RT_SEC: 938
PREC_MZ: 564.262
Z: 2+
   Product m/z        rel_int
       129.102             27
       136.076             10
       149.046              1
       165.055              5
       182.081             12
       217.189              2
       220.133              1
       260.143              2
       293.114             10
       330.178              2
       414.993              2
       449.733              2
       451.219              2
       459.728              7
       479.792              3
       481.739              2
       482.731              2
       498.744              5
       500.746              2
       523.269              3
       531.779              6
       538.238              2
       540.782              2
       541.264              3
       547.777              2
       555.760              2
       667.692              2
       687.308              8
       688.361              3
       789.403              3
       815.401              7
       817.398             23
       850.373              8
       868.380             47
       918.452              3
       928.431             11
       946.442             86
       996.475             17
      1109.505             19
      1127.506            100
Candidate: MKSRANEEY
Estimated confidence: 99%
Close rivals: -
Modified residues: none; Molecular formula: C46H74N14O17S; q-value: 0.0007; From protein: Tight junction protein 2 (TJP2, Q9UDY2); Residues: 311-319
Annotated peaks:
946.442	b8
868.380	y7
817.398	b7
996.475	y8
182.081	y1
928.431	b8-H2O
136.076	imm. Y
293.114	y2-H2O
850.373	y7-H2O
498.744	y8++
688.361	b6
789.403	a7
918.452	a8
260.143	b2

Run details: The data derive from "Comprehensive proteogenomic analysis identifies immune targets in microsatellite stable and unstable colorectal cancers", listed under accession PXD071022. The sample comes from Homo sapiens. Sample conditions: material: primary tumor tissue (colon); clinical group: colorectal adenocarcinoma; extract: HLA class I peptides (W6/32 immunoprecipitation). These are peptides measured without any protease digest. Analysis was carried out on Orbitrap Ascend.